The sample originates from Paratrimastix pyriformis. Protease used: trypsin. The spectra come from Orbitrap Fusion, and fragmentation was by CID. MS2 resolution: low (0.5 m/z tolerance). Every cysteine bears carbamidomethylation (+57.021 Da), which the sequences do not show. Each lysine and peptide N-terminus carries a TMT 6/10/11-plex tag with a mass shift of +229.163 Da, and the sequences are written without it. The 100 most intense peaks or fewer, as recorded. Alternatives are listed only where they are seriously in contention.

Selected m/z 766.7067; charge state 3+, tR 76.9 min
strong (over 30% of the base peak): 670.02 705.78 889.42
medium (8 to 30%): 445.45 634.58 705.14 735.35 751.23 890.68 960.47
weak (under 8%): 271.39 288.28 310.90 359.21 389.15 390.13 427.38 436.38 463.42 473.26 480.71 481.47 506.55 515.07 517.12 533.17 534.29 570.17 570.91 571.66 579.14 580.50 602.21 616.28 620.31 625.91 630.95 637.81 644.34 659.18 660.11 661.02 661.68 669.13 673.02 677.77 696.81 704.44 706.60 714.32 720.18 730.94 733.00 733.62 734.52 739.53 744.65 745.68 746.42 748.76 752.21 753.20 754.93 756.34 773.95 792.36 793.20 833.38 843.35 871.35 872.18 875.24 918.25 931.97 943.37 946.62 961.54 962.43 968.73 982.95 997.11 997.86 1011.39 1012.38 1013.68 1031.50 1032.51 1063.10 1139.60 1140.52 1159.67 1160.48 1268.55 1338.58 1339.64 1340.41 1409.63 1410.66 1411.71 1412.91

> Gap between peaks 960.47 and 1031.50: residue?
With a residue mass of 71.04, alanine (A) matches the gap of 71.03.

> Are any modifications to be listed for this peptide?
Yes, the peptide has oxidation on M4.

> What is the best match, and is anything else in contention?
- GGEM[Oxidation]MPYQQAAPGTTSSALR	85%
- GGEMM[Oxidation]PYQQAAPGTTSSALR	15%
Localization is not certain.

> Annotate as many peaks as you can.
445.45 -> y9²⁺, 480.71 -> y10²⁺, 533.17 -> y5, 534.29 -> y5 iso1, 570.17 -> b8²⁺, 670.02 -> b10²⁺, 705.78 -> b11²⁺, 735.35 -> y7, 751.23 -> b5, 752.21 -> b5 iso1, 871.35 -> y9-H2O, 889.42 -> y9, 960.47 -> y10, 1011.39 -> b7, 1031.50 -> y11, 1032.51 -> y11 iso1, 1139.60 -> b8, 1140.52 -> b8 iso1, 1159.67 -> y12, 1160.48 -> y12 iso1, 1409.63 -> b11, 1410.66 -> b11 iso1

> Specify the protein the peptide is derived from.
V-type proton ATPase subunit a (PAPYR_10425, A0ABQ8U8U1), residues 164 to 183.

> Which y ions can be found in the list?
y5, y7, y9, y10, y11 and y12.